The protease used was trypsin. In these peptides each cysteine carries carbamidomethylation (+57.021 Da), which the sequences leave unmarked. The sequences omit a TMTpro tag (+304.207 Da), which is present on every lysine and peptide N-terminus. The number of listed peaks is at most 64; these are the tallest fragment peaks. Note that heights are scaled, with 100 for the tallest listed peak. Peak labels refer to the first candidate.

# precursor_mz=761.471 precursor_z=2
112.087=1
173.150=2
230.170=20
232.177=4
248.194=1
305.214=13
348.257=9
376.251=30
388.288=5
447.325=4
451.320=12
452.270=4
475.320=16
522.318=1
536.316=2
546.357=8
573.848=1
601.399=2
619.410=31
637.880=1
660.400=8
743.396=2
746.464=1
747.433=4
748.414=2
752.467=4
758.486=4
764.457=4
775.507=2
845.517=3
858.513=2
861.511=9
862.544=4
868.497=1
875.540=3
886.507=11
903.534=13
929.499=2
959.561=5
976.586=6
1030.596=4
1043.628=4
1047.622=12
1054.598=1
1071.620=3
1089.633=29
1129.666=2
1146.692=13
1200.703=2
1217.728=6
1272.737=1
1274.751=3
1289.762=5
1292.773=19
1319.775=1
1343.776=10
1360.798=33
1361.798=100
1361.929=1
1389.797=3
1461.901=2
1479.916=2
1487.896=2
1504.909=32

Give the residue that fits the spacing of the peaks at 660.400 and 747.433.
Gap: 87.033 | Match: serine (S) | Residue mass: 87.032

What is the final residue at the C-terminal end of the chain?
It is lysine (K).

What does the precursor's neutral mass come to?
Using (m/z − 1.00728) × 2, the mass is 1520.927 Da.

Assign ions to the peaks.
619.410 -> y3 | 376.251 -> b1 | 475.320 -> b2 | 1146.692 -> y8 | 903.534 -> b6 | 305.214 -> whole tag | 1047.622 -> y7 | 451.320 -> y1 | 886.507 -> b6-NH3 | 348.257 -> a1 | 660.400 -> b4 | 546.357 -> b3 | 976.586 -> y6 | 959.561 -> y6-NH3 | 1043.628 -> a8 | 452.270 -> b6++ | 862.544 -> y5 | 758.486 -> y4-NH3 | 752.467 -> prec-H2O++ | 747.433 -> b5 | 1030.596 -> y7-NH3 | 447.325 -> a2 | 875.540 -> a6 | 1071.620 -> b8 | 845.517 -> y5-NH3 | 536.316 -> b8++ | 1129.666 -> y8-NH3 | 775.507 -> y4 | 601.399 -> y3-H2O | 573.848 -> y8++ | 1054.598 -> b8-NH3 | 112.087 -> imm. R-NH3

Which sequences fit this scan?
AVANSRPAK
Conf.: 99%
Also possible: none

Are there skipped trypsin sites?
No site was missed.

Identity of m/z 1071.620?
m/z 1071.620, ion b8, the first 8 residues (AVANSRPA), charge 1+.

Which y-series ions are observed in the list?
y1, y3, y4, y5, y6, y7 and y8.